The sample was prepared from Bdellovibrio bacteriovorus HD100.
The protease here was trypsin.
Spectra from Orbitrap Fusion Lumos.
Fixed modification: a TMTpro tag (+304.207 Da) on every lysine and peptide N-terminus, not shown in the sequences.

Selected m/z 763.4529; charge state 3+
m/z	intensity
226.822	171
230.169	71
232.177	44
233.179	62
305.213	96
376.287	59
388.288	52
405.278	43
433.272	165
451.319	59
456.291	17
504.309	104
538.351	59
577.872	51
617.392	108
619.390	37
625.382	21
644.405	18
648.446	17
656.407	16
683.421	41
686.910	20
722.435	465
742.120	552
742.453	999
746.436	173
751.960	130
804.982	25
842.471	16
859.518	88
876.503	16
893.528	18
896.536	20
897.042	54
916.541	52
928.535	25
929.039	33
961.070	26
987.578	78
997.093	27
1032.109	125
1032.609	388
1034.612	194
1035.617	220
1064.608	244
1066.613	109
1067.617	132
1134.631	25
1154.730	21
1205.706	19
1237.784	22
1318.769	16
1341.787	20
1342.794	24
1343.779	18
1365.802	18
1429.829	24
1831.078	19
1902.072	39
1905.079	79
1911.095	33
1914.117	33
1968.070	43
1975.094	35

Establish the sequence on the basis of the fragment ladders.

Converting the precursor at m/z 763.4529 (3+) to neutral mass gives 2287.337 Da.

The y series is read from the C-terminus and starts from water plus a proton (19.018):
y1 451.319: +432.301 = K(+304.21)
y2 538.351: +87.032 = S
y3 625.382: +87.031 = S
y4 722.435: +97.053 = P
y5 1154.730: +432.295 = K(+304.21)
y 1429.829: +275.099 = maybe M(+15.99) + Q; order not shown
Beyond the last y ion, up to the whole peptide (MH+): 858.52 = a gap that this step does not resolve

We read the b series from the N-terminus, starting from a proton (1.007):
b1 433.272: +432.265 = Q with the terminal +304.21
b2 504.309: +71.037 = A
b3 617.392: +113.083 = L/I
b4 746.436: +129.044 = E
b5 859.518: +113.082 = L/I
b6 916.541: +57.023 = G
b7 987.578: +71.037 = A

The complement of y 1154.730 lies 147.04 from b 987.578: M(+15.99)

Result: QALELGAM(ox)KPSSK, 2287.339 Da (calculated). The steps do not tell L from I, so the letters chosen there are not shown by the ladders.

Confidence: 99%
What each peak is: cleaved tag = 305.213 | a(1) = 405.278 | b(1) = 433.272 | y(1) = 451.319 | b(2) = 504.309 | y(2) = 538.351 | y(5)^2+ = 577.872 | b(3) = 617.392 | y(3) = 625.382 | y(7)^2+ = 686.910 | y(4) = 722.435 | p-64^3+ = 742.120 | p-64^3+ isotope = 742.453 | b(4) = 746.436 | b(5) = 859.518 | b(6) = 916.541 | y(12)^2+ = 928.535 | y(12)^2+ isotope = 929.039 | b(7) = 987.578 | y(5) = 1154.730 | y(8) = 1429.829